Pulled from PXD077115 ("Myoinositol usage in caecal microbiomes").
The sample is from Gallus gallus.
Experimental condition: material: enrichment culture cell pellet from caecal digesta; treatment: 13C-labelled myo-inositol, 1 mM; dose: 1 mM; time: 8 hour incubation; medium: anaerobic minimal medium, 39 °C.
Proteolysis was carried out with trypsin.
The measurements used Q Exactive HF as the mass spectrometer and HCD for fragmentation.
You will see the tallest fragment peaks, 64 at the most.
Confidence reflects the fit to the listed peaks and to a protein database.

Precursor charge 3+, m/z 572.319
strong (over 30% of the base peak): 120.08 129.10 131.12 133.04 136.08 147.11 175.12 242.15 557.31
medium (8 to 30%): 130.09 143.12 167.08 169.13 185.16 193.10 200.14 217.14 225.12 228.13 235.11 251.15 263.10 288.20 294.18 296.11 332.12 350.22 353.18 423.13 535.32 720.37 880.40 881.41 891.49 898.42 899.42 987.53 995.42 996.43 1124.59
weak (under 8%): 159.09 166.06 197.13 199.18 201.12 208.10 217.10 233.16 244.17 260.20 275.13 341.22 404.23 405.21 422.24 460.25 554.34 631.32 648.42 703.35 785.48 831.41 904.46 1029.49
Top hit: LQVIHHSDHLLQFK (near certain)
Theoretical neutral mass: 1713.9315 Da
Bonds covered: 10 of 13
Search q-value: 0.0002
Protein: Maltase-glucoamylase (MGAM, A0A8V0XE23)
Precursor neutral mass: 1713.935 Da
Marked peaks: 120.08 immonium F | 129.10 y1-H2O | 130.09 y1-NH3 | 147.11 y1 | 225.12 b2-NH3 | 242.15 b2 | 294.18 y2 | 341.22 b3 | 350.22 int(VIH) | 404.23 y3-H2O | 405.21 y3-NH3 | 422.24 y3 | 535.32 y4 | 631.32 y10²⁺ | 648.42 y5 | 987.53 y8 | 1124.59 y9